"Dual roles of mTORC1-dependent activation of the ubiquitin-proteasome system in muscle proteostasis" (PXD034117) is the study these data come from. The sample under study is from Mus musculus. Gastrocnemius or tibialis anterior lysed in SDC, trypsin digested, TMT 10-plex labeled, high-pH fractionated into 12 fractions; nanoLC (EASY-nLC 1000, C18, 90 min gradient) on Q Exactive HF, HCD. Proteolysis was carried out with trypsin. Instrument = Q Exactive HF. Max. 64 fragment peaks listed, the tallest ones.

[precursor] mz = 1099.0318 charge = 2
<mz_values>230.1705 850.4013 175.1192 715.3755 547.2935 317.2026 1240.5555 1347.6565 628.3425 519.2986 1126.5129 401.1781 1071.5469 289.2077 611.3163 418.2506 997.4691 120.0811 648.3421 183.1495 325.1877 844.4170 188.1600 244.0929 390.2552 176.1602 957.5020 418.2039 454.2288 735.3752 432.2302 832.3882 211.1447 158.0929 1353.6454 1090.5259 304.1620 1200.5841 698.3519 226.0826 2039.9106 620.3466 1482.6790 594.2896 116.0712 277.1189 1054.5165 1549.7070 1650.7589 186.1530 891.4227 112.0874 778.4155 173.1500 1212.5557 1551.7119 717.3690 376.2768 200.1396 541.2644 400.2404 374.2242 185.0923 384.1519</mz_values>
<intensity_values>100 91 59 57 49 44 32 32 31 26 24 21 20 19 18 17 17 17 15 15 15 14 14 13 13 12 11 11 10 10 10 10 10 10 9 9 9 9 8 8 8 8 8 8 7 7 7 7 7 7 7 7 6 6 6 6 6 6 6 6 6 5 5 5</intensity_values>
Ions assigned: y1 = 175.1192 | y2 = 304.1620 | y3 = 418.2039 | y5 = 628.3425 | y6 = 715.3755 | y7 = 844.4170 | y8 = 957.5020 | y9 = 1071.5469 | y10 = 1200.5841 | y11 = 1347.6565 | y13 = 1549.7070 | y14 = 1650.7589 | b1 = 317.2026 | b2 = 418.2506 | b3 = 547.2935 | b4 = 648.3421 | b5 = 735.3752 | b6 = 850.4013 | b7 = 997.4691 | b8 = 1126.5129 | b9 = 1240.5555 | b10 = 1353.6454 | b11 = 1482.6790 | y1-NH3 = 158.0929 | y3-NH3 = 401.1781 | y5-NH3 = 611.3163 | y6-NH3 = 698.3519 | y9-NH3 = 1054.5165 | b2-H2O = 400.2404 | b5-H2O = 717.3690 | b6-H2O = 832.3882 | b12-H2O = 1551.7119 | a1 = 289.2077 | a2 = 390.2552 | a3 = 519.2986 | a4 = 620.3466 | a9 = 1212.5557 | internal-PL-CO = 183.1495 | internal-SP = 185.0923 | internal-PL = 211.1447 | internal-EN-H2O = 226.0826 | internal-EN = 244.0929 | internal-FE = 277.1189 | internal-PLN = 325.1877 | internal-PLNE = 454.2288 | imm(R-NH3) = 112.0874 | imm(F) = 120.0811 | cleaved tag = 230.1705
Proposed peptide: [TMT6plex]-STETSDFENIESPLNER
Match confidence: 0.99
Other possibilities: none
Mods: a TMT 6/10/11-plex tag on the N-terminus; Precursor error: +4.8 ppm; Cleavages seen: 15 of 16; Source protein: Ubiquitin carboxyl-terminal hydrolase 47 (Usp47, Q8BY87); Protein positions: 900-916; Protein's organism: Mus musculus; Order not shown by the fragments: P13-L14